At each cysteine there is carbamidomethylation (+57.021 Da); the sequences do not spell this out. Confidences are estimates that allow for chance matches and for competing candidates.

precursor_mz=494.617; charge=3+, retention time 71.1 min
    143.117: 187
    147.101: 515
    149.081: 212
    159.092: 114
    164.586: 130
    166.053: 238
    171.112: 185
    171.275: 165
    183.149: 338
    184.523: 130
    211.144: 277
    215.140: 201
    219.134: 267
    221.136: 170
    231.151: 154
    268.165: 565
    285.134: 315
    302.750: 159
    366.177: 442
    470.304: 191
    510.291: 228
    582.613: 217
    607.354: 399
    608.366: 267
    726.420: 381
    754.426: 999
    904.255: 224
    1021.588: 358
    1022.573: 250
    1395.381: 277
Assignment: KIDLHFPLGLEVT
Confidence: 90%
Mods: none; Calculated monoisotopic mass: 1480.8290 Da; Backbone bonds with an ion: 5 of 12; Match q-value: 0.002; From protein: DUF6699 domain-containing protein (MMYC01_206464, A0A175VVU3); Protein positions: 85-97; Organism: Madurella mycetomatis; Neutral mass: 1480.829 Da; Peptide ends: one end was not made by the enzyme; Order taken from the database: K1-L4, P7-G9, L10-E11, V12-T13
Peak annotations: 754.426 -> b6; 268.165 -> int. PLG; 366.177 -> int. DLH; 607.354 -> b5; 1021.588 -> b9; 219.134 -> y2; 510.291 -> int. PLGLE; 470.304 -> b4

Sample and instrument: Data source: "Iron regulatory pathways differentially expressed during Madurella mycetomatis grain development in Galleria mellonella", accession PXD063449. The analysed material came from Madurella mycetomatis. Sample conditions: strain: MM55; material: mycelia; treatment: iron limitation; time: 7 days; medium: iron-deplete yeast nitrogen base with glucose and glutamine, pH 6.5; extract: SDS lysate, FASP tryptic digest. Proteolysis was carried out with trypsin. Which instrument and fragmentation? Q Exactive and HCD.